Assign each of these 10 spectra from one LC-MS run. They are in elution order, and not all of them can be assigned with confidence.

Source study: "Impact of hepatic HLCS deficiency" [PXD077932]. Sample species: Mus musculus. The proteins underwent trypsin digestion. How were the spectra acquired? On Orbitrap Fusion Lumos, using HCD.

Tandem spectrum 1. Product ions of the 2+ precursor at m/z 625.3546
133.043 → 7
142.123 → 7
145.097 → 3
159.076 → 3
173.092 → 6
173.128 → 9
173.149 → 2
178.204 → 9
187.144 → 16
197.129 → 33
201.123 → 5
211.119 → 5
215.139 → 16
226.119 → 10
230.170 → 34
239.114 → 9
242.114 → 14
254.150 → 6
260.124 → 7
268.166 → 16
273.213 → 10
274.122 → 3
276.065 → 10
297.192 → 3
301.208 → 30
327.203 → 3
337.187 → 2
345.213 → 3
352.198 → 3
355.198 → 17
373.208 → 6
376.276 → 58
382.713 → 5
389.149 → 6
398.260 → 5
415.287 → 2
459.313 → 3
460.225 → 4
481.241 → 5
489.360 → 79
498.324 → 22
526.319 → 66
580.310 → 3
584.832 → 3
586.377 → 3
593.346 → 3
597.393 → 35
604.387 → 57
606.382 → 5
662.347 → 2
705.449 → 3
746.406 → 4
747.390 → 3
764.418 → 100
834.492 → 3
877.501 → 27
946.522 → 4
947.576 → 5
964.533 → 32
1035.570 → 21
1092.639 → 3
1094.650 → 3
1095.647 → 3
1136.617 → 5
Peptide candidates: {"ITASLC(+57.02)DLK(+229.16)": "very strong, 99%"}
Explained intensity: 69%
Matched peaks: 133.04 C(cam) immonium, 145.10 internal TA-CO, 159.08 internal AS, 173.09 internal TA, 173.13 internal SL-CO, 187.14 a2, 197.13 b2-H2O, 201.12 internal SL, 215.14 b2, 230.17 cleaved tag, 242.11 internal TAS-H2O, 260.12 internal TAS, 268.17 b3-H2O, 274.12 internal LC(+57.02), 276.07 internal C(+57.02)D, 345.21 a4, 355.20 b4-H2O, 373.21 b4, 376.28 y1, 382.71 y4 2+, 389.15 internal LC(+57.02)D, 489.36 y2, 586.38 y3-H2O, 604.39 y3, 746.41 y4-H2O, 747.39 y4-NH3, 764.42 y4, 877.50 y5, 946.52 y6-H2O, 964.53 y6, 1035.57 y7, 1136.62 y8

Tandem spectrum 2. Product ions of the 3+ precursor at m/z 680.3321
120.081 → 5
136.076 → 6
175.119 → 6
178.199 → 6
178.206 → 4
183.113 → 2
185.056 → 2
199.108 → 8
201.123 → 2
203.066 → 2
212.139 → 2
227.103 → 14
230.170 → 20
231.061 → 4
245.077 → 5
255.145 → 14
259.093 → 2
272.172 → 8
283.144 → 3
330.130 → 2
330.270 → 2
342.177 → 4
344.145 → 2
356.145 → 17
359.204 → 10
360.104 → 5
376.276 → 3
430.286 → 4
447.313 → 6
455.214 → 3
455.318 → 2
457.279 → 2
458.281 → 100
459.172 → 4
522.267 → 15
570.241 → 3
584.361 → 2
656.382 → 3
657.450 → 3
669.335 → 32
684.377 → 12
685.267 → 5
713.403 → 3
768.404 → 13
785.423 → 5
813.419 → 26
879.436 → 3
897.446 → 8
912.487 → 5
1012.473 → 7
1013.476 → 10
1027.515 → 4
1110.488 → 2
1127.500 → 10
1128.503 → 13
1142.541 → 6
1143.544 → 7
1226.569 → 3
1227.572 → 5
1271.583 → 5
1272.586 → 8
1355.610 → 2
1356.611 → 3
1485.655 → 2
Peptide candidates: {"(+229.16)-K(+100.02)PEEVDDEVFYSPR": "strong, 90%"}
Explained intensity: 85%
Matched peaks: 120.08 F immonium, 136.08 Y immonium, 175.12 y1, 199.11 internal PE-CO, 203.07 internal DD-CO, 227.10 internal PE, 230.17 cleaved tag, 231.06 internal DD, 245.08 internal DE, 255.15 y2-NH3, 259.09 internal EE, 272.17 y2, 330.13 internal VDD, 342.18 y3-NH3, 344.15 internal EVD, 356.15 internal PEE, 359.20 y3, 360.10 internal DDE, 430.29 a1, 455.21 internal PEEV, 458.28 b1, 459.17 internal EVDD, 522.27 y4, 570.24 internal PEEVD, 656.38 a3, 669.34 y5, 684.38 b3, 685.27 internal PEEVDD, 768.40 y6, 785.42 a4, 813.42 b4, 879.44 y7-H2O, 897.45 y7, 912.49 b5, 1012.47 y8, 1027.52 b6, 1127.50 y9, 1128.50 y9 isotope, 1142.54 b7, 1143.54 b7 isotope, 1226.57 y10, 1271.58 b8, 1355.61 y11

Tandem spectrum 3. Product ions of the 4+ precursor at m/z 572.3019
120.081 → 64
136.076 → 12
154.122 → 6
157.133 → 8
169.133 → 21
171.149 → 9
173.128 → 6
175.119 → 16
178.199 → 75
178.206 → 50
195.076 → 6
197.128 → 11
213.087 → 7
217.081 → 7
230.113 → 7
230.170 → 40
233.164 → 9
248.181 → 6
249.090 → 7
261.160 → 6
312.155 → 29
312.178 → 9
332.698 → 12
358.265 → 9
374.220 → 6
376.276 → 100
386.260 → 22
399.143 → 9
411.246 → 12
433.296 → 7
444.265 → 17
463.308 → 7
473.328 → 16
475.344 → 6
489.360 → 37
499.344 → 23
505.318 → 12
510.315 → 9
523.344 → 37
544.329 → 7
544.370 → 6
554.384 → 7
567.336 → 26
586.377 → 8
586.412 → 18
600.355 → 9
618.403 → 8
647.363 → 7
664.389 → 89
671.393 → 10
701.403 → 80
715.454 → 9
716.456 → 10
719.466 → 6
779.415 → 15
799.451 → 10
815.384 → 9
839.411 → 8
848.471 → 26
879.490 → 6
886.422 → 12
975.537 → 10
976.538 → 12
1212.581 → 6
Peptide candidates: {"(+229.16)-GVLSDFM(+15.99)TDVPVDPGVVHR picked at isotope +1": "very strong, 99%"}
Explained intensity: 44%
Matched peaks: 120.08 F immonium, 175.12 y1, 230.17 cleaved tag, 312.16 internal DVP, 312.18 y2, 332.70 y6 2+, 358.27 a2, 386.26 b2, 411.25 y3, 499.34 b3, 510.32 y4, 567.34 y5, 586.38 b4, 647.36 y6-NH3, 664.39 y6, 701.40 b5, 779.42 y7, 848.47 b6, 975.54 y9, 976.54 y9 isotope

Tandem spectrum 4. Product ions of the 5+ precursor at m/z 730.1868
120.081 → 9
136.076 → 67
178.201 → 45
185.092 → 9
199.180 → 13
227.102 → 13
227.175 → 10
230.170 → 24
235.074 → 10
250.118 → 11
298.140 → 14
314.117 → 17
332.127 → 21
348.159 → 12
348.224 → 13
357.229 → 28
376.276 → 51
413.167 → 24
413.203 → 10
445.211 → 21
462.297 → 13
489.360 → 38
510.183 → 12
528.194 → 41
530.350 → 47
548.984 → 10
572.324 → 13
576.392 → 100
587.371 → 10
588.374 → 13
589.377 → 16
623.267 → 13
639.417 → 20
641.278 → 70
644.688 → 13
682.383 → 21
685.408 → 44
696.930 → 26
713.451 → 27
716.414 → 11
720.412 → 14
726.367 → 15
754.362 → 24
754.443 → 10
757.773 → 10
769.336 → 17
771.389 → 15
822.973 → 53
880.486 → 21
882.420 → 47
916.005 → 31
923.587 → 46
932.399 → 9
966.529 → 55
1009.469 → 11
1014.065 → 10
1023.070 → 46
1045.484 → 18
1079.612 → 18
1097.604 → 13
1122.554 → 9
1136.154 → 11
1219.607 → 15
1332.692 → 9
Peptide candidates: {"LPEADDIQYPSM(+15.99)LLLTADHDDRVVPLHSLK(+229.16)": "strong, 95%"}
Explained intensity: 77%
Matched peaks: 136.08 Y immonium, 185.09 internal PS, 199.18 internal LL-CO, 227.10 internal PE, 227.18 internal LL, 230.17 cleaved tag, 235.07 internal SM(+15.99), 298.14 internal PEA, 314.12 internal PSM(+15.99)-H2O, 332.13 internal PSM(+15.99), 348.16 internal SM(+15.99)L, 348.22 y4-H2O 2+, 357.23 y4 2+, 376.28 y1, 413.17 internal PEAD, 445.21 internal PSM(+15.99)L, 462.30 y6 2+, 489.36 y2, 528.19 internal PEADD, 548.98 y12 3+, 576.39 y3, 623.27 b6-H2O, 639.42 y9 2+, 641.28 b6, 644.69 y15 3+, 682.38 y16 3+, 696.93 y10 2+, 713.45 y4, 726.37 a7, 754.36 b7, 754.44 y11 2+, 757.77 y18 3+, 822.97 y12 2+, 880.49 y13 2+, 882.42 b8, 916.01 y14 2+, 923.59 y6, 966.53 y15 2+, 1014.07 y16-H2O 2+, 1023.07 y16 2+, 1045.48 b9, 1079.61 y17 2+, 1136.15 y18 2+

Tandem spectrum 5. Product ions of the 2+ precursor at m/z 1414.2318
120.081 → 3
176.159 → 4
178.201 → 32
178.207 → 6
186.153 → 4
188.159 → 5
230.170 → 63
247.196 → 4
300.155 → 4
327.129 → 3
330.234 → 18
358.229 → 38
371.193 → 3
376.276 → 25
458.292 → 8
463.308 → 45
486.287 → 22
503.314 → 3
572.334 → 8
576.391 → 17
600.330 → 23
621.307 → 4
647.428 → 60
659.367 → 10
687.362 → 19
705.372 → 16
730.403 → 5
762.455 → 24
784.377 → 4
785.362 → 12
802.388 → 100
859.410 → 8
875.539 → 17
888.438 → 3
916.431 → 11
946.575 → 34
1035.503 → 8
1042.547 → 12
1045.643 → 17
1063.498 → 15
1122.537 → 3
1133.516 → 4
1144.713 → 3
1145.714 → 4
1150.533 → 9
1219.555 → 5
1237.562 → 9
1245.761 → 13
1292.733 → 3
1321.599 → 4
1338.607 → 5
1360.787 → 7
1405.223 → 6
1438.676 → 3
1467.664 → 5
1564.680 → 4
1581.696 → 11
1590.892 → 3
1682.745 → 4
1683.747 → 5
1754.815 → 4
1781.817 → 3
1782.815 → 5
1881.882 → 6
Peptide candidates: {"(+229.16)-QQNSN(+0.98)GGFSSTQDTVVALDALSK(+229.16) picked at isotope +1": "strong, 90%"}
Explained intensity: 85%
Matched peaks: 120.08 F immonium, 230.17 cleaved tag, 300.16 internal ALD, 330.23 a1, 358.23 b1, 371.19 internal ALDA, 376.28 y1, 458.29 a2, 463.31 y2, 486.29 b2, 572.33 a3, 576.39 y3, 600.33 b3, 647.43 y4, 659.37 a4, 687.36 b4, 762.46 y5, 784.38 b5-H2O, 785.36 b5-NH3, 802.39 b5, 859.41 b6, 875.54 y6, 888.44 a7, 916.43 b7, 946.58 y7, 1035.50 a8, 1045.64 y8, 1063.50 b8, 1122.54 a9, 1144.71 y9, 1145.71 y9 isotope, 1150.53 b9, 1219.56 b10-H2O, 1237.56 b10, 1245.76 y10, 1338.61 b11, 1360.79 y11, 1405.22 precursor-NH3 2+, 1564.68 b13-NH3, 1581.70 b13, 1682.75 b14, 1683.75 b14 isotope, 1781.82 b15, 1782.82 b15 isotope

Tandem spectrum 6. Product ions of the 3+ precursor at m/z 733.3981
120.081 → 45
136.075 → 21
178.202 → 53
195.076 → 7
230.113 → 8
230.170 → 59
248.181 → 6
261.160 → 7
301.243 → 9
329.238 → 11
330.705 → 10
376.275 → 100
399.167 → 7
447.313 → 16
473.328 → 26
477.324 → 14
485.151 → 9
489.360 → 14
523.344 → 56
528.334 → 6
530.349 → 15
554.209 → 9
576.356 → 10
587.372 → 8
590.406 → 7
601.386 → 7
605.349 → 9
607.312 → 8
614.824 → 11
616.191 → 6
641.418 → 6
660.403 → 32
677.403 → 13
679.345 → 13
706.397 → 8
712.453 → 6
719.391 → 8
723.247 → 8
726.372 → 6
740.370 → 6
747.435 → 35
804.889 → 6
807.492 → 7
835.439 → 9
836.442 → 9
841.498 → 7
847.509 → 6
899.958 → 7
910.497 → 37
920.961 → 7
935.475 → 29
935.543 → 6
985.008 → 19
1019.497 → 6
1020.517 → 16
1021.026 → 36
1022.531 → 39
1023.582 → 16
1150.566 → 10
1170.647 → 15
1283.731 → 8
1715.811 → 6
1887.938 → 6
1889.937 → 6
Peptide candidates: {"(+229.16)-VAGALAEEGMGLEEITK(+229.16) + a sodium ion in place of a proton (+21.982 Da) (site open)": "strong, 90%"}
Matched peaks: 230.17 cleaved tag, 301.24 a1, 329.24 b1, 376.28 y1, 477.32 y2, 528.33 b4, 590.41 y3, 614.82 y9 2+, 641.42 b5, 679.35 y10 2+, 712.45 b6, 841.50 b7, 899.96 y15 2+, 935.48 y16 2+

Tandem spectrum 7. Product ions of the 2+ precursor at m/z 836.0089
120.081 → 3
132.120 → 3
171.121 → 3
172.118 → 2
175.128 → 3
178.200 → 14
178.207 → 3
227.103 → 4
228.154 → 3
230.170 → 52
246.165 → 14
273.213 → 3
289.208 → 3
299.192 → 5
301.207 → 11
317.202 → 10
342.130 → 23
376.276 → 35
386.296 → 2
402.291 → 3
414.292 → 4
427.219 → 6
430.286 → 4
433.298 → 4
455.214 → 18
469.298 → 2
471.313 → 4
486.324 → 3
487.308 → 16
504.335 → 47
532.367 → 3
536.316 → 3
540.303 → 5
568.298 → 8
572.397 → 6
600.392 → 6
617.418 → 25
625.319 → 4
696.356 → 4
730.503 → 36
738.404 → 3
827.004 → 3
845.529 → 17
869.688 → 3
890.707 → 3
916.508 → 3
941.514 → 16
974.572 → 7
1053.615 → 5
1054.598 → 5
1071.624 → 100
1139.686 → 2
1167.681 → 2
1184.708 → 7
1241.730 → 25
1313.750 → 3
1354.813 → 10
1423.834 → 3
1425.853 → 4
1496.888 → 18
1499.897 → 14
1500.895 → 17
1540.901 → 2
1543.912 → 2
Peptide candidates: no reliable match

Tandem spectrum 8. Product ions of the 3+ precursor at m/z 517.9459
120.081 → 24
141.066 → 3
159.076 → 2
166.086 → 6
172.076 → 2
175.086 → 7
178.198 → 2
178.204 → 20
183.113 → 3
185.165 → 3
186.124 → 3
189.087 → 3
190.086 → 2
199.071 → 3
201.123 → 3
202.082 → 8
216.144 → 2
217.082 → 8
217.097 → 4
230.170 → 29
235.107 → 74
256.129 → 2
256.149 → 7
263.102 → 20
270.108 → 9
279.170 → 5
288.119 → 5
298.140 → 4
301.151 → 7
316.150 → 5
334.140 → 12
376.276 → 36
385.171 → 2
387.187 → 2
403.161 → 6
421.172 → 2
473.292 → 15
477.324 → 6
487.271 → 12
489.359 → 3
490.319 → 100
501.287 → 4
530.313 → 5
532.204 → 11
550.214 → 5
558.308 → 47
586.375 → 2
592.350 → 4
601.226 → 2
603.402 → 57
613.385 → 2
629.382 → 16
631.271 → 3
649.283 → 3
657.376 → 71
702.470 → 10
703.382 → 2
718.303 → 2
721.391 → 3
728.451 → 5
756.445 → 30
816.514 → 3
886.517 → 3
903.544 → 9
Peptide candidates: {"DFASEVSNVLNK(+229.16)": "very strong, 99%"}
Explained intensity: 63%
Matched peaks: 120.08 F immonium, 141.07 internal AS-H2O, 159.08 internal AS, 189.09 internal SE-CO, 199.07 internal SE-H2O, 202.08 internal SN, 217.08 internal SE, 230.17 cleaved tag, 235.11 a2, 263.10 b2, 270.11 internal ASE-H2O, 288.12 internal ASE, 298.14 internal SEV-H2O, 301.15 internal VSN, 316.15 internal SEV, 334.14 b3, 376.28 y1, 387.19 internal ASEV, 403.16 b4-H2O, 421.17 b4, 473.29 y2-NH3, 490.32 y2, 532.20 b5-H2O, 550.21 b5, 586.38 y3-NH3, 603.40 y3, 631.27 b6-H2O, 649.28 b6, 702.47 y4, 718.30 b7-H2O, 816.51 y5, 886.52 y6-NH3, 903.54 y6

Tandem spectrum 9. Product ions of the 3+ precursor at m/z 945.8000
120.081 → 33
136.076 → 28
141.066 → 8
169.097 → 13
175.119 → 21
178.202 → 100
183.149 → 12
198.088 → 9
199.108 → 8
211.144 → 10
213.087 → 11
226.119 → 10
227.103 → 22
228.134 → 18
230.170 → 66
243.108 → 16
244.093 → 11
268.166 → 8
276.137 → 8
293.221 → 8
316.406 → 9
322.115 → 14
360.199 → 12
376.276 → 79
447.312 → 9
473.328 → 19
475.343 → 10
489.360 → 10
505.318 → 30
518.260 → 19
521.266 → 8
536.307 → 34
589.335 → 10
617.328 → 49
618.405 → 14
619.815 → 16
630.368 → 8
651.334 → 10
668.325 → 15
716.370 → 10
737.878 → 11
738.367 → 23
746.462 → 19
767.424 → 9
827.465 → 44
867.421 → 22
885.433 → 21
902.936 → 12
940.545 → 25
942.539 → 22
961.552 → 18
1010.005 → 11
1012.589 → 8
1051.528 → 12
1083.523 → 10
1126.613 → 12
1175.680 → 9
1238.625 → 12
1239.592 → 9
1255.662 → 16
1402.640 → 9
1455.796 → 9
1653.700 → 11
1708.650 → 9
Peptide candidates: {"(+229.16)-QC(+57.02)VPILADEIYGDM(+15.99)VFSDC(+57.02)K(+229.16) picked at isotope +1": "very strong, 99%"}
Explained intensity: 44%
Matched peaks: 120.08 F immonium, 136.08 Y immonium, 230.17 cleaved tag, 376.28 y1, 518.26 b2, 536.31 y2, 589.34 a3, 617.33 b3, 651.33 y3, 738.37 y4, 827.47 b5, 867.42 y5-H2O, 885.43 y5, 940.55 b6, 1126.61 b8, 1238.63 b9-NH3, 1239.59 y9-CH4SO, 1255.66 b9

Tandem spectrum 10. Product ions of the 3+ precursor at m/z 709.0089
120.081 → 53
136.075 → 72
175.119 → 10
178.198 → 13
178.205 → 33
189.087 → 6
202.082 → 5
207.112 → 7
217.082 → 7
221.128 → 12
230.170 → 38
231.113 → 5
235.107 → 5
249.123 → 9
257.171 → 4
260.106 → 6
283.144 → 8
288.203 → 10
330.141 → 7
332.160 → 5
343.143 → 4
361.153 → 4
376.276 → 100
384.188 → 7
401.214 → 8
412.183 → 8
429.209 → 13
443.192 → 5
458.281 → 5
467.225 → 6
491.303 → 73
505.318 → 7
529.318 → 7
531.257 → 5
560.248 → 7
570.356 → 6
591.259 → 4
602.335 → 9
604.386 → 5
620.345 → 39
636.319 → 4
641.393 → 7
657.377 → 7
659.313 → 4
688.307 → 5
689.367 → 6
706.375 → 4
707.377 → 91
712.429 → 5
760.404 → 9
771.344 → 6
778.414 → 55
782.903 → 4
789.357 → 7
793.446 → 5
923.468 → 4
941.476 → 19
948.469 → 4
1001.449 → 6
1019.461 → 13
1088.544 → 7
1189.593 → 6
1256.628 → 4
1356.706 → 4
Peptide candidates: {"AGSNVMQTFTFYASEDK(+229.16)": "very strong, 99%"}
Explained intensity: 78%
Matched peaks: 120.08 F immonium, 136.08 Y immonium, 189.09 internal SE-CO, 202.08 internal SN, 207.11 internal YA-CO, 217.08 internal SE, 221.13 internal TF-CO, 230.17 cleaved tag, 231.11 internal TF-H2O, 235.11 internal YA, 249.12 internal TF, 260.11 internal MQ, 330.14 b4, 343.14 internal MQT-H2O, 361.15 internal MQT, 376.28 y1, 401.21 a5, 412.18 b5-NH3, 429.21 b5, 491.30 y2, 560.25 b6, 602.34 y3-H2O, 620.35 y3, 688.31 b7, 689.37 y4-H2O, 707.38 y4, 760.40 y5-H2O, 771.34 b8-H2O, 778.41 y5, 789.36 b8, 923.47 y6-H2O, 941.48 y6, 1019.46 b10-H2O, 1088.54 y7, 1189.59 y8